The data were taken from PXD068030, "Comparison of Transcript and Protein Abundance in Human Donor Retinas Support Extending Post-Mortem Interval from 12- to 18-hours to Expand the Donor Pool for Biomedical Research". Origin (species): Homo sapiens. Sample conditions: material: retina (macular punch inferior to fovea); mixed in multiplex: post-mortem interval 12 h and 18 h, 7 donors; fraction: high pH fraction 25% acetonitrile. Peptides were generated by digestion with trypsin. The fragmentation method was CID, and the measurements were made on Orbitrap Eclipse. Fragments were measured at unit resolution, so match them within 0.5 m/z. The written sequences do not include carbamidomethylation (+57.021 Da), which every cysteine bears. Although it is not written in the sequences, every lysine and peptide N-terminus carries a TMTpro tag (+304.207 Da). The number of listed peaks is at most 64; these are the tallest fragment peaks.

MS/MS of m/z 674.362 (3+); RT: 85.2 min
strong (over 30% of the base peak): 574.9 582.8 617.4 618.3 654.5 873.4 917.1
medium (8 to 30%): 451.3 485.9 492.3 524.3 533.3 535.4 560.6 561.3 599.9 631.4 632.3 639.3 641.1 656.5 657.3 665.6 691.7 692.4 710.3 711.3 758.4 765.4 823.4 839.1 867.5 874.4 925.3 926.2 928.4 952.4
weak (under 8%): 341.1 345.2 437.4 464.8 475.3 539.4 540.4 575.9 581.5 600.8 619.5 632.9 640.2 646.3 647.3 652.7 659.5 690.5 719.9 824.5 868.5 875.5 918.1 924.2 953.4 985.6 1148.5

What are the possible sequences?
DLPQDPVELAM(+15.99)FGLR, 0.99

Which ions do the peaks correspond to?
y3: 345.2
y4-NH3: 475.3
y4: 492.3
b2: 533.3
b7++: 535.4
y10++: 574.9
b8++: 599.9
y5: 639.3
y5 isotope: 640.2
b9-H2O++: 647.3
b9++: 656.5
b10++: 691.7
y6: 710.3
y6 isotope: 711.3
b4: 758.4
b11++: 765.4
y7: 823.4
y7 isotope: 824.5
b12++: 839.1
b13++: 867.5
b5: 873.4
b5 isotope: 874.4
b14++: 924.2
y8: 952.4
y10: 1148.5

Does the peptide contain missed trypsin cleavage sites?
No site was missed.

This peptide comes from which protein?
Evolutionarily conserved signaling intermediate in Toll pathway, mitochondrial (ECSIT, Q9BQ95), residues 218 to 232.